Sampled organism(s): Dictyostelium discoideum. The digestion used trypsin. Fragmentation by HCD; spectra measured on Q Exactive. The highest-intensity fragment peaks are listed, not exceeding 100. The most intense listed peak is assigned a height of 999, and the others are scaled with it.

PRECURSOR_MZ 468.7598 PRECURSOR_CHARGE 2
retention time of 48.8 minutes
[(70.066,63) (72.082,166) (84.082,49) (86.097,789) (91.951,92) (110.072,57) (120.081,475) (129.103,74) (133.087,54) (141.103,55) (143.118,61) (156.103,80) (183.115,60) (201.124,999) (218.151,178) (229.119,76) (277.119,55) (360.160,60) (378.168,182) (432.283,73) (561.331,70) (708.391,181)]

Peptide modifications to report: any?
Negative.

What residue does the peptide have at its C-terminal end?
Lysine (K).

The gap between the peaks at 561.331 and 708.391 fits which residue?
The two peaks differ by 147.060; this matches phenylalanine (F), residue mass 147.068.

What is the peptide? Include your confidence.
DLFETIAK 99%

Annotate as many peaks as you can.
218.151 y2 | 432.283 y4 | 561.331 y5 | 708.391 y6 | 229.119 b2 | 129.103 y1-H2O | 201.124 a2 | 277.119 FE internal | 378.168 FET internal | 84.082 K-NH3 immonium | 86.097 L/I immonium | 120.081 F immonium

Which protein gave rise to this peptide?
Catalase-A (catA, O77229), residues 244 to 251.